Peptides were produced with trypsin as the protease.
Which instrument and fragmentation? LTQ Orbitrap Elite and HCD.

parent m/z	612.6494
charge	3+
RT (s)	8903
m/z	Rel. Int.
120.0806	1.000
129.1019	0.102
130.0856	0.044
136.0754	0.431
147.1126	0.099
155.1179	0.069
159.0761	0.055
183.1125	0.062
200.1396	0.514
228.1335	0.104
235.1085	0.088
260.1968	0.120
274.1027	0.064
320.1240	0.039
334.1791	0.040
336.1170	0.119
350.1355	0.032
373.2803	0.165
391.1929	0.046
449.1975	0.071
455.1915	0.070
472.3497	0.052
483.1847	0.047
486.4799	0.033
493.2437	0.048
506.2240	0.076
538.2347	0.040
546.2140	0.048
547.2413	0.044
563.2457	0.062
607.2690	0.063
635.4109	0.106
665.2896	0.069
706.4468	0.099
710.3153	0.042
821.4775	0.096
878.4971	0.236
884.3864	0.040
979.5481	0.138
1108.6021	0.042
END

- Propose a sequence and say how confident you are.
  NLYGDFFTGDAYVILK, probability 0.90

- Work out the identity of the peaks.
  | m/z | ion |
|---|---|
| 120.0806 | immonium F |
| 129.1019 | y1-H2O |
| 130.0856 | y1-NH3 |
| 136.0754 | immonium Y |
| 147.1126 | y1 |
| 159.0761 | internal-TG |
| 200.1396 | a2 |
| 228.1335 | b2 |
| 235.1085 | internal-AY |
| 260.1968 | y2 |
| 274.1027 | internal-TGD |
| 320.1240 | internal-GDF |
| 336.1170 | internal-YGD |
| 350.1355 | internal-DAY |
| 373.2803 | y3 |
| 391.1929 | b3 |
| 472.3497 | y4 |
| 483.1847 | internal-YGDF |
| 546.2140 | b5-NH3 |
| 563.2457 | b5 |
| 635.4109 | y5 |
| 706.4468 | y6 |
| 710.3153 | b6 |
| 821.4775 | y7 |
| 878.4971 | y8 |
| 979.5481 | y9 |
| 1108.6021 | y10-H2O |

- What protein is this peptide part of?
  Gelsolin (GSN, P06396), residues 84 to 99 (shared; other genes: 1).